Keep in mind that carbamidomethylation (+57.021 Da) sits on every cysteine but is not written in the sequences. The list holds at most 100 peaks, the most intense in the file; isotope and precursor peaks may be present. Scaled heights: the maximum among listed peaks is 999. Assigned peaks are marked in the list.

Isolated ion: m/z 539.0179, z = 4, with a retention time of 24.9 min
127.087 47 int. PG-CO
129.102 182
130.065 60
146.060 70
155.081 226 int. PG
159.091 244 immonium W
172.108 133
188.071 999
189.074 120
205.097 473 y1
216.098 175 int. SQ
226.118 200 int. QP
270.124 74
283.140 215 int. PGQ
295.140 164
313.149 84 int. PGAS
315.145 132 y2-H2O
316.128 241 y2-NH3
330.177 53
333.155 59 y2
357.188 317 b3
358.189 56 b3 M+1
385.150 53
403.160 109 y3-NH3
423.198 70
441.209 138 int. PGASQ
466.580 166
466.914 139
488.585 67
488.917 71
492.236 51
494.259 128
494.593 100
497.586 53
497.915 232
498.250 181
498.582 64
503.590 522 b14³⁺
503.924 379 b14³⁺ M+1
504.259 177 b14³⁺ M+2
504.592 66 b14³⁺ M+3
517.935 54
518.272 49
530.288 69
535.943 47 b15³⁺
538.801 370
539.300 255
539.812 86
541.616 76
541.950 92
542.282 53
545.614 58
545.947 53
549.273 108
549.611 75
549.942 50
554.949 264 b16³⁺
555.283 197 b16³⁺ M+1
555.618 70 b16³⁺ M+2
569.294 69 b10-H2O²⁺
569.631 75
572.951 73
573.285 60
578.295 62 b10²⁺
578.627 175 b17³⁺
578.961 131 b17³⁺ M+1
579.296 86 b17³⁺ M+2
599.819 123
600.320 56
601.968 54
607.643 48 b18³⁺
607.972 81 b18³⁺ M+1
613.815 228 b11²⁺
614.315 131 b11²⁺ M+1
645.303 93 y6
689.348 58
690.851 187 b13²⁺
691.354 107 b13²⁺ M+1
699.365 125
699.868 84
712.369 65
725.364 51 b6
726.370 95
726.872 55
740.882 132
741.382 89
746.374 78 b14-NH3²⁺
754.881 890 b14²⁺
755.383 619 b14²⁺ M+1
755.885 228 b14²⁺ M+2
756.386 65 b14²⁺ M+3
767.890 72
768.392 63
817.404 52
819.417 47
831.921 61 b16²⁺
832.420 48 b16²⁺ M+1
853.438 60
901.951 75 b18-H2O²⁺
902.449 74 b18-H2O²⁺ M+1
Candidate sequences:
  RAEPRDSKSQAPGQPGASQW (99%)
Chemical formula: C90H141N31O31
Precursor error: +0.7 ppm
Intensity explained: 57%
Bonds covered: 11 of 19
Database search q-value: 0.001
From protein: DAZ-associated protein 1 (DAZAP1, Q96EP5)
Termini: one end was not made by the enzyme
Order not fixed by the main ion series: R1-E3, P4-D6, S7-Q10, P12-G13

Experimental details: This sample is of Homo sapiens origin. Experimental condition: strain: HEK 293T; extract: chymotrypsin digest. The enzyme used for digestion was chymotrypsin. The spectra come from Q Exactive, and fragmentation was by HCD.